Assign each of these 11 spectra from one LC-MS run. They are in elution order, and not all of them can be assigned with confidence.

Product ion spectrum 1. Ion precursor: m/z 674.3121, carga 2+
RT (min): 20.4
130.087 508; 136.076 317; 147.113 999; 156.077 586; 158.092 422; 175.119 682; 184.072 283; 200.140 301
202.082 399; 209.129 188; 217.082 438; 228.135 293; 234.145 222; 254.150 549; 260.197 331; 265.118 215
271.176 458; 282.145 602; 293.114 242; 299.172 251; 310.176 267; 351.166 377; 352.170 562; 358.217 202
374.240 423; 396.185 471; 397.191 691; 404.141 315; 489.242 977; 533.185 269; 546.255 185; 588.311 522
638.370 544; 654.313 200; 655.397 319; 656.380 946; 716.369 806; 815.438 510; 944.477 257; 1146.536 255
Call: (+57.02)-SGSDEVQVGQER
Estimated confidence: moderate, 70%
Other candidates: none of these, very low, 30%
Measured neutral mass: 1346.610 Da
Matched peaks:
y1-NH3	158.092
y1	175.119
b2-H2O	184.072
b2	202.082
b4	404.141
y4	489.242
b5	533.185
y5	588.311
y6	716.369
y7	815.438
y8	944.477
y10	1146.536

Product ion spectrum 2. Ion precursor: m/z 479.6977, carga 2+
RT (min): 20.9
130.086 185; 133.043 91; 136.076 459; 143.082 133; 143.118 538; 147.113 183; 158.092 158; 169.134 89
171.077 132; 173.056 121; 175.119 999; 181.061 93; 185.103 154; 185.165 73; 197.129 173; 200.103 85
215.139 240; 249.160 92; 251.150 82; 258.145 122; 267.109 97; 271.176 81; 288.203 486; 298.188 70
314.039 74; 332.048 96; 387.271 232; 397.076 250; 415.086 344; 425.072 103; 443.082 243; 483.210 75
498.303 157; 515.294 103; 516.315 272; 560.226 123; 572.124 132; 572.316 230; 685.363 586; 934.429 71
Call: EC(+57.02)EEVIR with an aluminium ion in place of three protons (+23.958 Da) (unlocalised)
Estimated confidence: high, 90%
Organism: Equus caballus; Measured neutral mass: 957.381 Da
Matched peaks:
imm C(cam)	133.043
y1-NH3	158.092
y1	175.119
y2-NH3	271.176
y2	288.203
y3	387.271
a3	415.086
b3-H2O	425.072
b3	443.082
y4-H2O	498.303
y4	516.315
b4	572.124

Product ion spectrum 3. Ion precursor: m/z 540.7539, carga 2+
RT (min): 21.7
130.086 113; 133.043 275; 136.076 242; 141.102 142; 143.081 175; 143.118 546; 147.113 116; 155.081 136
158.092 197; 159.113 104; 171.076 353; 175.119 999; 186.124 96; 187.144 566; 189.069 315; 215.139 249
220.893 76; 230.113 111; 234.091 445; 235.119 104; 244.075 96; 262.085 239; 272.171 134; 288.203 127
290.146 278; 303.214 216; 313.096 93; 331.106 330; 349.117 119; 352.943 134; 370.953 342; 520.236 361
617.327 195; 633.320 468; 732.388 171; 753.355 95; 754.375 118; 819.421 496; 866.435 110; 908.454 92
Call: C(+57.02)TSVITEDR
Estimated confidence: very high, 99%
Formula: C42H73N13O18S; Calculated mass: 1079.4917 Da; Error: +1.4 ppm; Share of listed intensity explained: 55%; Cleavages seen: 6 of 8; Measured neutral mass: 1079.493 Da
Matched peaks:
a1	133.043
y1-NH3	158.092
y1	175.119
internal IT-CO	187.144
internal IT	215.139
a2	234.091
b2-H2O	244.075
b2	262.085
y2	290.146
b3-H2O	331.106
b3	349.117
y4	520.236
y5	633.320
y6	732.388
y7	819.421

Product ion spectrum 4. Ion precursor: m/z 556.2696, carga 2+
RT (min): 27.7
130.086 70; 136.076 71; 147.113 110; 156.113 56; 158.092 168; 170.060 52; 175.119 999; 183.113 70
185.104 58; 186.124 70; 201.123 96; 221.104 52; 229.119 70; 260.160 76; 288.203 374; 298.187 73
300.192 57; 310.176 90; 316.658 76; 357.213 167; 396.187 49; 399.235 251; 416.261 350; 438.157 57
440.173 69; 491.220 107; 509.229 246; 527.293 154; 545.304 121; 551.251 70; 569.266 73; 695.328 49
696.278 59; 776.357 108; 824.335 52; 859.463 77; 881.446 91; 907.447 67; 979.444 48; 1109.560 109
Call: IDQSVEQLR, carrying an aluminium ion in place of three protons (+23.958 Da) at an undetermined site
Estimated confidence: high, 90%
Organism: Equus caballus; Measured neutral mass: 1110.525 Da
Matched peaks:
y1-NH3	158.092
y1	175.119
a2	201.123
b2	229.119
y2	288.203
y3-NH3	399.235
y3	416.261
y4-H2O	551.251
y4	569.266
b6	696.278
b7	824.335

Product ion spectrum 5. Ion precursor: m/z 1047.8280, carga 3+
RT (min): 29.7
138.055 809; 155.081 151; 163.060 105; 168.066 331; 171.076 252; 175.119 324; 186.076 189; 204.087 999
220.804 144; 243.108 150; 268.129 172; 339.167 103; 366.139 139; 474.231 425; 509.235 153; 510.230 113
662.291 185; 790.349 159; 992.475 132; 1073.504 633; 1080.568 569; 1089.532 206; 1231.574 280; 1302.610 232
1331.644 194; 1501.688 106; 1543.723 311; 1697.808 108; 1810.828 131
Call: GGAGPP(+15.99)GPEGGKGPAGAP(+15.99)GPP(+15.99)GAAGTP(+15.99)GLQGMP(+15.99)GER
Estimated confidence: very low, 35%
Other candidates: none of these, moderate, 65%
Measured neutral mass: 3140.462 Da
Matched peaks:
internal GP	155.081
internal P(+15.99)G	171.076
y1	175.119
b4	243.108
internal GPP(+15.99)	268.129
internal AGPP(+15.99)	339.167
y4	474.231
b13-H2O²⁺	509.235
b7	510.230
y6	662.291
y7	790.349
y10	1073.504
y12	1231.574
y13	1302.610
b17	1331.644
b19	1501.688
y16	1543.723
y18	1697.808
y19	1810.828

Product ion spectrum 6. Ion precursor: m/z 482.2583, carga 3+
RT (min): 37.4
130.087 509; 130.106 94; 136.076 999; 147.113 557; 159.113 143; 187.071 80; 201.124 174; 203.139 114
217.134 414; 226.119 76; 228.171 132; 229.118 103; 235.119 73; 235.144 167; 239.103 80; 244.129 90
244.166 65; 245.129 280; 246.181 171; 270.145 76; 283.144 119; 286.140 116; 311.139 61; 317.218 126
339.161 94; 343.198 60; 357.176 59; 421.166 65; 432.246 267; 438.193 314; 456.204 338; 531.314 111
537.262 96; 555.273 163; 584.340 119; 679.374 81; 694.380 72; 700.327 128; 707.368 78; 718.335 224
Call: VKDLATVYVDAVK plus an aluminium ion in place of three protons (+23.958 Da), site not determined
Estimated confidence: high, 90%
Organism: Equus caballus; Measured neutral mass: 1443.753 Da
Matched peaks:
y1-NH3	130.087
imm Y	136.076
y1	147.113
y3²⁺	159.113
internal TV	201.124
b2	228.171
internal DL	229.118
internal KD	244.129
y2	246.181
y3	317.218
b3	343.198
y4-H2O	438.193
y4	456.204
y5-H2O	537.262
y5	555.273
y6-H2O	700.327
y6	718.335

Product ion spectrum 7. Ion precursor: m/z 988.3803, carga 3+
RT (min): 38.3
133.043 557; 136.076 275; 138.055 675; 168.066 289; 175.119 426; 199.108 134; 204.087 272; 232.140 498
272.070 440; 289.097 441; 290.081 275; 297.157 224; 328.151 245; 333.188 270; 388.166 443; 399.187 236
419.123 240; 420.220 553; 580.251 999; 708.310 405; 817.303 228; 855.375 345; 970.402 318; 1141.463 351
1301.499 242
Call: QC(+57.02)VPTEAC(+57.02)EEVEDDC(+57.02)GNDFQC(+57.02)STGR
Estimated confidence: moderate, 75%
Other candidates: none of these, very low, 25%
Measured neutral mass: 2962.119 Da
Matched peaks:
imm C(cam)	133.043
y1	175.119
internal PT	199.108
y2	232.140
b2-NH3	272.070
b2	289.097
internal C(+57.02)E	290.081
internal PTE	328.151
y3	333.188
b3	388.166
internal PTEA	399.187
internal C(+57.02)EE	419.123
y4	420.220
y5	580.251
y6	708.310
y7	855.375
y8	970.402
y10	1141.463
y11	1301.499

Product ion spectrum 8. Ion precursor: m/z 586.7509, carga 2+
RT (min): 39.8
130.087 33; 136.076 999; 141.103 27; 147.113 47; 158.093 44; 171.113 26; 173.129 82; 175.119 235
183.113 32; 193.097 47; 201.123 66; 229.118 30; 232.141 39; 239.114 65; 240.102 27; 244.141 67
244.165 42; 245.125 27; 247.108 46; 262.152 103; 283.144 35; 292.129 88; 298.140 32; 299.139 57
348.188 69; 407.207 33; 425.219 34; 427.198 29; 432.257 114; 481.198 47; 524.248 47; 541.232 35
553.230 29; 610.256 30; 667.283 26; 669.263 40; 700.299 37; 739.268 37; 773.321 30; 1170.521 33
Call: AGYYFDGISR with an aluminium ion in place of three protons (+23.958 Da) (unlocalised)
Estimated confidence: low, 40%
Other candidates: none of these, low, 60%
Measured neutral mass: 1171.487 Da
Matched peaks:
imm Y	136.076
y1-NH3	158.093
internal GI	171.113
internal IS-CO	173.129
y1	175.119
internal IS-H2O	183.113
internal IS	201.123
y2-H2O	244.141
y2-NH3	245.125
y2	262.152
b3	292.129
y4	432.257
y5-H2O	553.230
y6-H2O	700.299

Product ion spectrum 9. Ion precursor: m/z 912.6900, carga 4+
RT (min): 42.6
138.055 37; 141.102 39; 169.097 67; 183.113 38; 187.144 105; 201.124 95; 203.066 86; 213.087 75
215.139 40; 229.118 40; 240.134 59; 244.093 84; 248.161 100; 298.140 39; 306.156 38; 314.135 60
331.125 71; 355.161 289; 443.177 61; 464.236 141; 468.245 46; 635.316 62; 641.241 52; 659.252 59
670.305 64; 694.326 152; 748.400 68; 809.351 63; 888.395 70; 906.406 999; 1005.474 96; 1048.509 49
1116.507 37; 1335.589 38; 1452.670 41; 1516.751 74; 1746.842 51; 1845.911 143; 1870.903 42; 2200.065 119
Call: TLDPAHLGQN(+0.98)GVQREEVPAADLSDQVPDTESETK
Estimated confidence: moderate, 80%
Other candidates: TLDPAHLGQ(+0.98)NGVQREEVPAADLSDQVPDTESETK, very low, 5%; none of these, very low, 15%
The site of the modification is ambiguous.
Organism: Equus caballus; Measured neutral mass: 3646.731 Da
Matched peaks (best match):
internal PA-CO	141.102
internal PA	169.097
internal LS-H2O	183.113
a2	187.144
internal LS	201.124
internal SD	203.066
internal DP	213.087
b2	215.139
internal LD	229.118
internal PAA	240.134
internal QN(+0.98)	244.093
y2	248.161
internal PAH	306.156
internal PDT	314.135
internal SDQ	331.125
internal PAAD	355.161
internal PDTE	443.177
y4	464.236
internal PAADL	468.245
b6	635.316
internal PDTESE	659.252
y6	694.326
b7	748.400
y7	809.351
y8-H2O	888.395
y8	906.406
y9	1005.474
b10	1048.509
y10-NH3	1116.507
y12	1335.589
b16	1746.842
b17	1845.911
b21	2200.065

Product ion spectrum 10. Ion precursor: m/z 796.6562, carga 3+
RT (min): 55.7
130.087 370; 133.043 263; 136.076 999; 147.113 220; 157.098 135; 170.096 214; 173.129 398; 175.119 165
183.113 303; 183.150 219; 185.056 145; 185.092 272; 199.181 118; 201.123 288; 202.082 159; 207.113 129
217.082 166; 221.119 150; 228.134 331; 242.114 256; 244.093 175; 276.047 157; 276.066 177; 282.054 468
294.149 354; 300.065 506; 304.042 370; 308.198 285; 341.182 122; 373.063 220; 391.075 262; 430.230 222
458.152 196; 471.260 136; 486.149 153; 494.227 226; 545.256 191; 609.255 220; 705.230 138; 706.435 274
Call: C(+39.99)C(+57.02)SINSPPLYC(+57.02)DSEIDAEM(+15.99)K
Estimated confidence: low, 40%
Other candidates: none of these, low, 60%
Measured neutral mass: 2386.947 Da
Matched peaks:
y1-NH3	130.087
imm C(cam)	133.043
imm Y	136.076
y1	147.113
a2	276.047
y2	294.149
b2	304.042
internal PPL	308.198
b3-H2O	373.063
b3	391.075
y4-CH4SO	430.230
internal PPLY	471.260
b4-H2O	486.149
y4	494.227
y5-CH4SO	545.256
y5	609.255
b6	705.230

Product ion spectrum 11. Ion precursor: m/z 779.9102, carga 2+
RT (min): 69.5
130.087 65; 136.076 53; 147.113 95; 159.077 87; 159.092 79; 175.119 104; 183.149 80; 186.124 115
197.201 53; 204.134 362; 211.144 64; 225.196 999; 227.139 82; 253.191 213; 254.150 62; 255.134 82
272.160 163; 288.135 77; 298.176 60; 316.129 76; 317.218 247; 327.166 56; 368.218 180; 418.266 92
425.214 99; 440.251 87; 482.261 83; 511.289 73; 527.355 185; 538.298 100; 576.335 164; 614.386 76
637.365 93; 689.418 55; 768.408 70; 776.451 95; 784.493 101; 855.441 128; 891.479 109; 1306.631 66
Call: (+26.02)-LLDNWDSLGTTLGK
Estimated confidence: high, 85%
Other candidates: none of these, very low, 15%
Calculated mass: 1557.8039 Da; Error: +1.3 ppm; Share of listed intensity explained: 65%; Cleavages seen: 11 of 13; Organism: Equus caballus; Measured neutral mass: 1557.806 Da
Matched peaks:
y1-NH3	130.087
y1	147.113
internal GT	159.077
imm W	159.092
y2-H2O	186.124
y2	204.134
a2	225.196
b2	253.191
internal LGT-H2O	254.150
internal LGT	272.160
y3	317.218
b3	368.218
y4	418.266
b4	482.261
y6	576.335
y7	689.418
y8	776.451
y9	891.479
y12	1306.631

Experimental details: Species sampled: Equus caballus. Experimental condition: material: synovial fluid; health: healthy; collection: post mortem, abattoir; extract: ProteoMiner low-abundance protein enrichment, on-bead tryptic digest. The sample was digested using trypsin. Spectra were acquired on Q Exactive.